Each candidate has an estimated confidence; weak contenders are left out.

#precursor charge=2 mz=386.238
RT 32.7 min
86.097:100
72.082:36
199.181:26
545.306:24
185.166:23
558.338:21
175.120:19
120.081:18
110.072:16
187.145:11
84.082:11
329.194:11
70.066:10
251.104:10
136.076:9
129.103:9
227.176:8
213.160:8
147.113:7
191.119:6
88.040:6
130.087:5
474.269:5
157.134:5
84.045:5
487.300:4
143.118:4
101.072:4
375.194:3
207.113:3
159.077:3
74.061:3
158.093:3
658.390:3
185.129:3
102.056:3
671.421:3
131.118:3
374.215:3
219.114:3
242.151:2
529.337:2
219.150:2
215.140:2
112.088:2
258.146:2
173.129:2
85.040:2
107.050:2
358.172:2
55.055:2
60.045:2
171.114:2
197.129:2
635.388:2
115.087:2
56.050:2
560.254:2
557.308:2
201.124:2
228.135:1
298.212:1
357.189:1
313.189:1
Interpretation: LLAVAER, fairly confident
Modifications: none; Matched intensity: 51%; Bonds covered: 4 of 6; From protein: DNA repair protein RAD51 homolog 1 (RAD51, Q06609); Residues: 171-177; Order not shown by the fragments: V4-E6
Matched peaks:
mz,ion
72.082,imm(V)
84.045,imm(E-H2O)
86.097,imm(L/I)
102.056,imm(E)
112.088,imm(R-NH3)
143.118,int AV-CO
157.134,int LA-CO
158.093,y1-NH3
171.114,int AV
175.120,y1
185.129,int LA
199.181,a2
227.176,b2
242.151,int AVA
298.212,b3
357.189,y3-H2O
358.172,y3-NH3
474.269,y4
545.306,y5
658.390,y6

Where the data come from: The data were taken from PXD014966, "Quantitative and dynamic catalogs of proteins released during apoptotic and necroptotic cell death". Source organism: Homo sapiens. Conditions of this sample: time: 1 h; method: label-free. The peptides come from proteins digested with trypsin. The method of fragmentation was HCD.